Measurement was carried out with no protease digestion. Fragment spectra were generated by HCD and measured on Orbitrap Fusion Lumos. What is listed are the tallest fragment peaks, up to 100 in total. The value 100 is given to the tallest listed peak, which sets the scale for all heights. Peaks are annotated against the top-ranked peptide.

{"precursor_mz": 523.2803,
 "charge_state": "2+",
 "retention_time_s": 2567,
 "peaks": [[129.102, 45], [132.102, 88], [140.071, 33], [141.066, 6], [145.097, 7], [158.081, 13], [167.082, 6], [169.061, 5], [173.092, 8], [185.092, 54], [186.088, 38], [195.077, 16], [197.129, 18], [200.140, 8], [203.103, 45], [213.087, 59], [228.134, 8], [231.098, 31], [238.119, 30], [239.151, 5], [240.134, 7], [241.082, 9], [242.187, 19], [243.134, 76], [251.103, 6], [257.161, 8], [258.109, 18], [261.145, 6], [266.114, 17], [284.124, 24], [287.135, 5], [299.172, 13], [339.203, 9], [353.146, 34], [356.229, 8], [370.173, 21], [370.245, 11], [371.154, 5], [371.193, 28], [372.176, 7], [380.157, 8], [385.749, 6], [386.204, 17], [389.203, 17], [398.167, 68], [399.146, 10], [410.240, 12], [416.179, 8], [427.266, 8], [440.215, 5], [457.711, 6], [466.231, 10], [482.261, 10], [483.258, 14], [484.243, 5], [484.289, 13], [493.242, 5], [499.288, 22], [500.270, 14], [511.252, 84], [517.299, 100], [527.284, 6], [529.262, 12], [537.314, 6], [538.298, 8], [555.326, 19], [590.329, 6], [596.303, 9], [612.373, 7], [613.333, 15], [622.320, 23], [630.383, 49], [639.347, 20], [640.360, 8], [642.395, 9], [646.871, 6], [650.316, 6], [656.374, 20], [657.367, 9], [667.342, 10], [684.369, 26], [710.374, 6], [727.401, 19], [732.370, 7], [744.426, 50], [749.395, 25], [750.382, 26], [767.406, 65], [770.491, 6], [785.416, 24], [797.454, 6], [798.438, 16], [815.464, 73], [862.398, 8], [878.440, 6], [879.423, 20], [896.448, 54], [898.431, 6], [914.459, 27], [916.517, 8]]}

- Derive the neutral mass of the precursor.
  1044.546 Da, i.e. (m/z − 1.00728) × 2.

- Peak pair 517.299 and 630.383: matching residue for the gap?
  It works out to 113.084, which fits leucine or isoleucine (L/I) (residue mass 113.084).

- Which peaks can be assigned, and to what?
  132.102 [y1] | 261.145 [y2] | 389.203 [y3] | 517.299 [y4] | 630.383 [y5] | 744.426 [y6] | 815.464 [y7] | 916.517 [y8] | 231.098 [b2] | 416.179 [b4] | 529.262 [b5] | 785.416 [b7] | 914.459 [b8] | 243.134 [y2-H2O] | 371.193 [y3-H2O] | 372.176 [y3-NH3] | 499.288 [y4-H2O] | 500.270 [y4-NH3] | 612.373 [y5-H2O] | 727.401 [y6-NH3] | 797.454 [y7-H2O] | 798.438 [y7-NH3] | 213.087 [b2-H2O] | 284.124 [b3-H2O] | 398.167 [b4-H2O] | 511.252 [b5-H2O] | 639.347 [b6-H2O] | 767.406 [b7-H2O] | 896.448 [b8-H2O] | 203.103 [a2] | 145.097 [TA-CO internal] | 173.092 [TA internal] | 186.088 [AN internal] | 200.140 [NL-CO internal] | 228.134 [NL internal] | 242.187 [LK internal] | 257.161 [KQ internal] | 258.109 [QE internal] | 287.135 [TAN internal] | 299.172 [ANL internal] | 356.229 [NLK internal] | 370.245 [LKQ internal] | 386.204 [KQE internal] | 427.266 [ANLK internal] | 484.289 [NLKQ internal]

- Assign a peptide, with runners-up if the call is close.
  ETANLKQEL (very high)

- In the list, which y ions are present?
  y1, y2, y3, y4, y5, y6, y7 and y8.

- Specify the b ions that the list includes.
  b2, b4, b5, b7 and b8.